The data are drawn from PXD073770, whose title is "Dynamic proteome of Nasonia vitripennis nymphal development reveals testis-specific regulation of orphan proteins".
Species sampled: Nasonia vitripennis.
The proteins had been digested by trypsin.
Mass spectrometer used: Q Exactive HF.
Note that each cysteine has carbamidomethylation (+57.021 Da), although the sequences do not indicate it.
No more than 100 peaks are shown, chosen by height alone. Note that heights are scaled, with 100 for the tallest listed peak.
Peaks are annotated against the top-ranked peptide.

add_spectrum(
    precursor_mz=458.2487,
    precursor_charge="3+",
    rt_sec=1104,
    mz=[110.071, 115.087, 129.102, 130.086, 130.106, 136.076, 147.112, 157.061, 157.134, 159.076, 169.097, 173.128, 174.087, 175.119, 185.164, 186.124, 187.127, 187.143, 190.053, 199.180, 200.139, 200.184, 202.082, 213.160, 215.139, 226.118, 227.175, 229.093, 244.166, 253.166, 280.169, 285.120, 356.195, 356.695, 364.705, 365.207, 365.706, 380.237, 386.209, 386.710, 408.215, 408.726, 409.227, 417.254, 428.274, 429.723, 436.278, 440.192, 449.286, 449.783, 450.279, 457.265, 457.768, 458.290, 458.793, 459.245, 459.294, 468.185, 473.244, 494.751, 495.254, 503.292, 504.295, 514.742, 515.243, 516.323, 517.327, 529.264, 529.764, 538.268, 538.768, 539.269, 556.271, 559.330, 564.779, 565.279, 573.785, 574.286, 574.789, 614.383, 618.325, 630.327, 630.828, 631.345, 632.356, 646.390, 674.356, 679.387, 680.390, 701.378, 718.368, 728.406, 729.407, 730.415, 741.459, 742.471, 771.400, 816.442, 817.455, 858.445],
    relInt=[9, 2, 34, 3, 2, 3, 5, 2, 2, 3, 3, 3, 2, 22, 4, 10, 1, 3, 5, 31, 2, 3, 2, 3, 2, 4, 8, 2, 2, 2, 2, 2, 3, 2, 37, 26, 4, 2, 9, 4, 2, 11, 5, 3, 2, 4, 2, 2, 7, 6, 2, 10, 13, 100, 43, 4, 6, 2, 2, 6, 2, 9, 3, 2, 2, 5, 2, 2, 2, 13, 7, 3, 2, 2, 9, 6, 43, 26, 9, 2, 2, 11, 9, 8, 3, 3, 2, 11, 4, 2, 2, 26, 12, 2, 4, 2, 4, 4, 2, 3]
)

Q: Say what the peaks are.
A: [(110.07, "imm. H"), (136.08, "imm. Y"), (159.08, "internal AS"), (175.12, "y1"), (199.18, "a2"), (200.18, "a2 isotope"), (227.18, "b2"), (408.73, "y6(2+)"), (409.23, "y6(2+) isotope"), (417.25, "y3"), (494.75, "y8(2+)"), (495.25, "y8(2+) isotope"), (516.32, "y4"), (517.33, "y4 isotope"), (529.26, "y9-18(2+)"), (529.76, "y9-18(2+) isotope"), (538.27, "y9(2+)"), (538.77, "y9(2+) isotope"), (539.27, "y9(2+) 2nd isotope"), (564.78, "y10-18(2+)"), (565.28, "y10-18(2+) isotope"), (573.79, "y10(2+)"), (574.29, "y10(2+) isotope"), (574.79, "y10(2+) 2nd isotope"), (630.33, "y11(2+)"), (630.83, "y11(2+) isotope"), (679.39, "y5"), (680.39, "y5 isotope"), (816.44, "y6")]

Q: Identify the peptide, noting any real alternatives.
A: LLASGDHYVNKR - 99%

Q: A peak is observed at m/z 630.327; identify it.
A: The annotation at m/z 630.327 is y11(2+), which stands for the last 11 residues (LASGDHYVNKR), charge 2+.